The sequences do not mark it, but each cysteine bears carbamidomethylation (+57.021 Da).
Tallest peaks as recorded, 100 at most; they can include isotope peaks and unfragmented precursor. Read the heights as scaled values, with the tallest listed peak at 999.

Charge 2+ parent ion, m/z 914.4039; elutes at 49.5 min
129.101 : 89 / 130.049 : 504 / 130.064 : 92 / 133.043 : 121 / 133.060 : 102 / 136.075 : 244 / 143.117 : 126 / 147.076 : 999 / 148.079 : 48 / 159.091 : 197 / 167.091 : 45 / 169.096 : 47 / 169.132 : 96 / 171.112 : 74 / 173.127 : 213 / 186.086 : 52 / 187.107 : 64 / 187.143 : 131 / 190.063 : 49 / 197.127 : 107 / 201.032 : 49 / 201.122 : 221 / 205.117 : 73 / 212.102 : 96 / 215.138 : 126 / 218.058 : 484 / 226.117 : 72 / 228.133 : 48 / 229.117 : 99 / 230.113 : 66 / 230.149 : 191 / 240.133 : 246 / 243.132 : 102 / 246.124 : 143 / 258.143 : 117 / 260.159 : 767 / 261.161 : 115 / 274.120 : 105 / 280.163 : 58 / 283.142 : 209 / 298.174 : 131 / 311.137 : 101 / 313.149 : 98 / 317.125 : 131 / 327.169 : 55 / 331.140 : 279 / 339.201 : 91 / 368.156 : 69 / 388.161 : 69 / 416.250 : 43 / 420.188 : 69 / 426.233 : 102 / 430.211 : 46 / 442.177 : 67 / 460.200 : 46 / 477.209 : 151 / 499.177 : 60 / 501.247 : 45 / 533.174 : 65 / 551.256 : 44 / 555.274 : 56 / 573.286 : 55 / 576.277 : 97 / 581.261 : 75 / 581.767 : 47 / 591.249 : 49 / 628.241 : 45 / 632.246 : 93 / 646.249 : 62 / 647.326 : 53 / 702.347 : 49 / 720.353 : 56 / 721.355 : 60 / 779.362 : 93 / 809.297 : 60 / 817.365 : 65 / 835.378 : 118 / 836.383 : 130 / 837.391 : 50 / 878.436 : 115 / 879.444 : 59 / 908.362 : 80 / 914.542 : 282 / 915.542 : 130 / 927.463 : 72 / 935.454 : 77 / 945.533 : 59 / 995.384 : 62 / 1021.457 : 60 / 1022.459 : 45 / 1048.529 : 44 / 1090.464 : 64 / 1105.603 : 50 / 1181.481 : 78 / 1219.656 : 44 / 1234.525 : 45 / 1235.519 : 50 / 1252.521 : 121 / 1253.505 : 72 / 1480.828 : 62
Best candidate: IGSSVEFDWCAVGCIQ, secure, 99%
Molecular formula: C79H118N20O26S2
Calculated monoisotopic mass: 1826.7968 Da
Precursor mass error: -1.9 ppm
Bond coverage: 12 of 15
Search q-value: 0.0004
From protein: Multifunctional protein CAD (CAD, P27708)
Residues: 945-960
Neutral mass: 1826.793 Da
Peptide ends: one end was not made by the enzyme
Peaks accounted for: 147.076 is y1, 260.159 is y2, 130.049 is y1-NH3, 218.058 is int GC, 331.140 is int CAV, 240.133 is b3-H2O, 201.122 is int VE-CO, 159.091 is imm W, 230.149 is a3, 477.209 is y4, 246.124 is int CI-CO, 317.125 is int VGC, 143.117 is a2, 133.043 is imm C(cam), 1252.521 is b11, 835.378 is b8, 258.143 is b3, 261.161 is y2 13C, 274.120 is int CI, 426.233 is b5-H2O, 243.132 is y2-NH3, 229.117 is int VE, 576.277 is y5, 1181.481 is b10, 171.112 is b2, 388.161 is int CAVG, 420.188 is y3, 533.174 is int DWCA, 817.365 is b8-H2O, 187.107 is int SV, 1021.457 is b9, 720.353 is b7, 555.274 is b6-H2O, 573.286 is b6, 190.063 is int GC-CO, 702.347 is b7-H2O, 148.079 is y1 13C, 228.133 is int AVG, 169.096 is int SV-H2O, 430.211 is int VGCI, 1022.459 is b9 13C

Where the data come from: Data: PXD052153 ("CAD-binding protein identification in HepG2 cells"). Material from Homo sapiens was analysed. Sample details: strain: HepG2; material: cell lysate; genotype: stable expression of FLAG-tagged CAD; treatment: pull-down with bait FLAG-CAD; extract: anti-FLAG M2 affinity purification, on-bead tryptic digest. Proteins were cut into peptides with trypsin. Spectra were acquired by HCD fragmentation; the instrument was Q Exactive.